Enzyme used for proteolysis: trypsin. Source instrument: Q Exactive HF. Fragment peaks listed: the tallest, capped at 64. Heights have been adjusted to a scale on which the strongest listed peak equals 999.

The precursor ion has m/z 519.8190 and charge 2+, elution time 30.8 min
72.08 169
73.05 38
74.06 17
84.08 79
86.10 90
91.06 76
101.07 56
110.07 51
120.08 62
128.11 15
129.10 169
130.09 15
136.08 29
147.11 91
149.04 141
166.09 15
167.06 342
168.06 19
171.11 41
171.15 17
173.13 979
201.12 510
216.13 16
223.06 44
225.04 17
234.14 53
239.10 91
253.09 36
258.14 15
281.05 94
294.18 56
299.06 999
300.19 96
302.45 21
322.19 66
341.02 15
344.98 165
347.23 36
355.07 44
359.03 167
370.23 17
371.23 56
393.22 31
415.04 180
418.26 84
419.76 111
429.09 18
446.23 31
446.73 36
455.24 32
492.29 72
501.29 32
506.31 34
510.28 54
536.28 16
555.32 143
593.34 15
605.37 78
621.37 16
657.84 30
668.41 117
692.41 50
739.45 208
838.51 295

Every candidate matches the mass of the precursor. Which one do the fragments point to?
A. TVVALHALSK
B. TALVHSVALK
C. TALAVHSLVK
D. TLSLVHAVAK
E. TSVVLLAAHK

Answer: A
The b and y ion matches total 15 for A, 1 for B, 2 for C, 1 for D and 1 for E.

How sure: almost certain, 99%
Identified fragments: 72.08 -> V immonium, 74.06 -> a1, 84.08 -> K-17 immonium, 86.10 -> L/I immonium, 110.07 -> H immonium, 129.10 -> y1-18, 130.09 -> y1-17, 147.11 -> y1, 171.11 -> internal VA, 173.13 -> a2, 201.12 -> b2, 216.13 -> y2-18, 234.14 -> y2, 300.19 -> b3, 322.19 -> internal ALH, 347.23 -> y3, 370.23 -> y7^2, 371.23 -> b4, 418.26 -> y4, 419.76 -> y8^2, 555.32 -> y5, 621.37 -> b6, 668.41 -> y6, 692.41 -> b7, 739.45 -> y7, 838.51 -> y8